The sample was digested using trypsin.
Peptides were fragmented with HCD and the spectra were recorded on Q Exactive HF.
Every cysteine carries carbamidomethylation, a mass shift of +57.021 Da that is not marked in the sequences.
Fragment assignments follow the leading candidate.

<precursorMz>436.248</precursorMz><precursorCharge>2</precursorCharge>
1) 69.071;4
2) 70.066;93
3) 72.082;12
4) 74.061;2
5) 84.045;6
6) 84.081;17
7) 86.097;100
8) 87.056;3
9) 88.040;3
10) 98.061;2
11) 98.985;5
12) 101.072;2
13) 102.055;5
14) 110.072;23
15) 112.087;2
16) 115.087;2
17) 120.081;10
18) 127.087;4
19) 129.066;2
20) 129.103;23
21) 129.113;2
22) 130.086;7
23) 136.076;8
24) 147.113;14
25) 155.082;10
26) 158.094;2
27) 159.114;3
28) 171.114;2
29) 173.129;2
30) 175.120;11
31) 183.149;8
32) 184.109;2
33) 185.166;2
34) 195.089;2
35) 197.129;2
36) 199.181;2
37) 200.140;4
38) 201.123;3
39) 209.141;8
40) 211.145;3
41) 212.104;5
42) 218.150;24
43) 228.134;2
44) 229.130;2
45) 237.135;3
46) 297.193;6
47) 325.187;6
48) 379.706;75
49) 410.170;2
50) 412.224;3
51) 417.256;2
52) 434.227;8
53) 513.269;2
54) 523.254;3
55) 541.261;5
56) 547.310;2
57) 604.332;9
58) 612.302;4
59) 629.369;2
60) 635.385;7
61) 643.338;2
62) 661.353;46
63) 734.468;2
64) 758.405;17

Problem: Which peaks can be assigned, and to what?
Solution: 147.11 [y1], 218.15 [y2], 434.23 [y4], 547.31 [y5], 604.33 [y6], 661.35 [y7], 758.41 [y8], 379.71 [y8++], 211.15 [b2], 325.19 [b4], 129.10 [y1-H2O], 130.09 [y1-NH3], 200.14 [y2-H2O], 201.12 [y2-NH3], 643.34 [y7-H2O], 183.15 [a2], 297.19 [a4], 127.09 [internal-PG-CO], 155.08 [internal-PG], 171.11 [internal-GL], 212.10 [internal-PGG], 228.13 [internal-GGL], 412.22 [internal-PGGLS], 541.26 [internal-PGGLSE], 70.07 [imm(P)], 84.05 [imm(E-H2O)], 84.08 [imm(K-NH3)], 86.10 [imm(L/I)], 102.06 [imm(E)]

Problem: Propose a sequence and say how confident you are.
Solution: IPGGLSEAK - very high, 99%

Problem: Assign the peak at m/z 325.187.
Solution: m/z 325.187 is identified as b4, representing the first 4 residues (IPGG), charge 1+.